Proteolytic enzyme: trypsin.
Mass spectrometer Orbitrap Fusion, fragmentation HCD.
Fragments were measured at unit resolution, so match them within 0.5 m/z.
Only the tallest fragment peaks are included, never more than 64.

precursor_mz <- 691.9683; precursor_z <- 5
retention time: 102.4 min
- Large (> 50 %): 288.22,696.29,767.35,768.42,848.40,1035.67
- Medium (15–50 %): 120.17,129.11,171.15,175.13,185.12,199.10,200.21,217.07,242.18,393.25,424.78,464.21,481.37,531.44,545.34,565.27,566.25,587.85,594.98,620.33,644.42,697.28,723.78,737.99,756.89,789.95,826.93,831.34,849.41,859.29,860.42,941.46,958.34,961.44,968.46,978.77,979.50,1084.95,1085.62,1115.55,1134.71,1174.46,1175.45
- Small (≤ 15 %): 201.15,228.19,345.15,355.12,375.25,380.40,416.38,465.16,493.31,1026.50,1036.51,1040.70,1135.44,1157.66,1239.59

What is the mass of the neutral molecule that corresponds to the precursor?
The expression (m/z − 1.00728) × 5 evaluates to 3454.805 Da.

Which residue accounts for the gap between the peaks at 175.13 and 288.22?
The gap equals 113.09 and corresponds to leucine or isoleucine (L/I), which has a residue mass of 113.08.

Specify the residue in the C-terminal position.
Arginine (R).

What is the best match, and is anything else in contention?
QNHINLGAIQVVVLDEADRMYDLGFIKDIR
Reliability: 99%
Close rivals: none in contention

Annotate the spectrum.
175.13 is y1, 288.22 is y2, 424.78 is b8++ or y7++, 481.37 is b9++ or y8++, 493.31 is b4, 545.34 is b10++, 594.98 is b11++, 620.33 is y10++, 644.42 is y5 or b12++, 696.29 is b19+++, 723.78 is y18+++, 756.89 is y19+++, 789.95 is y20+++, 831.34 is b8-NH3 or y7-NH3, 848.40 is y7 or b8, 961.44 is b9 or y8, 978.77 is y16++, 1026.50 is y27+++ or y17-H2O++, 1035.67 is y17++, 1084.95 is y18++, 1134.71 is y19++, 1239.59 is y10

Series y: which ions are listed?
y1, y2, y10, y16, y17, y18, y19 and y20.

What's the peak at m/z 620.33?
That's y10++ at m/z 620.33, in other words the last 10 residues (YDLGFIKDIR), charge 2+.

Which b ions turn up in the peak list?
b4, b10, b11 and b19.